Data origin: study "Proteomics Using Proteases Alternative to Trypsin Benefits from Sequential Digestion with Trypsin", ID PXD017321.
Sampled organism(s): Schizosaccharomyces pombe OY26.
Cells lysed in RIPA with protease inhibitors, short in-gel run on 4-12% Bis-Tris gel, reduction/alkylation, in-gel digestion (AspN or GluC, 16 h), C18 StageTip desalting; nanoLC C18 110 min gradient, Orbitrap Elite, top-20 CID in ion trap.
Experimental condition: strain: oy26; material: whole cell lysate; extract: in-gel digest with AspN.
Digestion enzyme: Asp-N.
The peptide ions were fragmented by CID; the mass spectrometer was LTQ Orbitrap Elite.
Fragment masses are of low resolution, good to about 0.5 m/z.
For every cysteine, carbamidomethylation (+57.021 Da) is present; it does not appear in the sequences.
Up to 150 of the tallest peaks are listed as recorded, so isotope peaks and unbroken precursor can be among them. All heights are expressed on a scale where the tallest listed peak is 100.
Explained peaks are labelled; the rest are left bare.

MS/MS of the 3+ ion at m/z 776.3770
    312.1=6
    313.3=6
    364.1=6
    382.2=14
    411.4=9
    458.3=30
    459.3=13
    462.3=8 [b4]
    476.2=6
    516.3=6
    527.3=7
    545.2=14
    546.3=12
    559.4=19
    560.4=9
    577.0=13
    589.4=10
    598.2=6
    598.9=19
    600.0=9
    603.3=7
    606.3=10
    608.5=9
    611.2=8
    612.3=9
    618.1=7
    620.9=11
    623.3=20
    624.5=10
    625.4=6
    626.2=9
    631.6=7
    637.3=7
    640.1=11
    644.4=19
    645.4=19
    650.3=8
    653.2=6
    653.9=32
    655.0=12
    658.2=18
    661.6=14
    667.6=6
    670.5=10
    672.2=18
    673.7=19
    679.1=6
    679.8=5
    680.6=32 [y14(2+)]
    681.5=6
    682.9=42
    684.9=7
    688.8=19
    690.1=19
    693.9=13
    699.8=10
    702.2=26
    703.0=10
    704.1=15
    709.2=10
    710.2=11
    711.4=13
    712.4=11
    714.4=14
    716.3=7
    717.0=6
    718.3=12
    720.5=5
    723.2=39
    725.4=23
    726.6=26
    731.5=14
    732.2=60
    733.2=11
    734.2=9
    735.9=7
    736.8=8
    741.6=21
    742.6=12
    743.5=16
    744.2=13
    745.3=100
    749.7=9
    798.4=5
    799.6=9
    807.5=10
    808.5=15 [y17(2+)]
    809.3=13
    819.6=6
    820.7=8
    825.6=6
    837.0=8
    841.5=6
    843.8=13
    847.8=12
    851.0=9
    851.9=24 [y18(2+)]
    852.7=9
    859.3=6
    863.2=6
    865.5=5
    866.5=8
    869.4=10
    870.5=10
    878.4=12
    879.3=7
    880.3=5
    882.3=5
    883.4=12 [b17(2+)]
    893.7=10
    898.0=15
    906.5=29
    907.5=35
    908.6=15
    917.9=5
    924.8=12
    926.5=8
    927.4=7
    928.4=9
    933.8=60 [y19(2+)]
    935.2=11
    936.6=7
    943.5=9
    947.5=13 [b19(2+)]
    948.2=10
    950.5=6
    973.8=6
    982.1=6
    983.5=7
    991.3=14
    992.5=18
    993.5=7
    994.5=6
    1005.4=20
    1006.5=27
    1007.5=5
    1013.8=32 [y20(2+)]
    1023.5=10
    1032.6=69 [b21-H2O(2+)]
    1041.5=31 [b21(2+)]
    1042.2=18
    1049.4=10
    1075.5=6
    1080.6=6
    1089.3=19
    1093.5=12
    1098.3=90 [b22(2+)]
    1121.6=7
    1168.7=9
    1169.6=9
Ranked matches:
1) DDACYSSPAASKKAITVGASTIN [99%]
Modifications: only the fixed ones; Molecular formula: C97H159N27O37S; Calculated monoisotopic mass: 2326.1111 Da; Explained intensity: 18%; Cleavages seen: 9 of 22; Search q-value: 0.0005; Taxon: Schizosaccharomyces pombe; Precursor neutral mass: 2326.109 Da; Stretches of unproven order: D1-A3, S7-A9, A10-V17, G18-A19, S20-T21